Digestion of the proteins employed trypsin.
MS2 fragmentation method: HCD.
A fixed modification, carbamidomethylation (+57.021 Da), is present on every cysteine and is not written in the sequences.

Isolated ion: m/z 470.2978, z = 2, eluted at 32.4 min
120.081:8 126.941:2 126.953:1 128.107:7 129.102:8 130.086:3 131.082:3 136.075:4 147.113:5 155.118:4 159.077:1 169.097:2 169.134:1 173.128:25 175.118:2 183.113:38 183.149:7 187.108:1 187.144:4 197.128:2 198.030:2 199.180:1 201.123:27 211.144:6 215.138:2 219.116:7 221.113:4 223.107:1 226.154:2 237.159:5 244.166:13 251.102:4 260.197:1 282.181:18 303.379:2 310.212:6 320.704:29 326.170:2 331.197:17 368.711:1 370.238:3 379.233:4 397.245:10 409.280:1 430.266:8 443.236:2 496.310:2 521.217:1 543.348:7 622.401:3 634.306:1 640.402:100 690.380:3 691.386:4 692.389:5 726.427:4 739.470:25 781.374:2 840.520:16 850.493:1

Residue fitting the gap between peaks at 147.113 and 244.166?
Taking the difference yields 97.053, in agreement with proline (P), residue mass 97.053.

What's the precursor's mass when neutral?
938.581 Da = 2 × (m/z − 1.00728).

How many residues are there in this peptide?
9 residues in total.

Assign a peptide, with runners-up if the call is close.
VTVPLVSPK
ID confidence: 99%

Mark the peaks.
* 129.102 = y(1)-H2O+
* 130.086 = y(1)-NH3+
* 147.113 = y(1)+
* 169.097 = int(VS-H2O)
* 169.134 = int(VP-CO)
* 173.128 = a(2)+
* 183.113 = b(2)-H2O+
* 183.149 = int(PL-CO)
* 187.108 = int(VS)
* 197.128 = int(VP)
* 201.123 = b(2)+
* 211.144 = int(PL)
* 226.154 = y(2)-H2O+
* 244.166 = y(2)+
* 282.181 = b(3)-H2O+
* 310.212 = int(VPL)
* 320.704 = y(6)++
* 331.197 = y(3)+
* 370.238 = y(7)++
* 379.233 = b(4)-H2O+
* 397.245 = b(4)+
* 409.280 = int(VPLV)
* 430.266 = y(4)+
* 543.348 = y(5)+
* 640.402 = y(6)+
* 739.470 = y(7)+
* 840.520 = y(8)+

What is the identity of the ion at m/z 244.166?
Identity of m/z 244.166: y(2)+ - the last 2 residues (PK), charge 1+.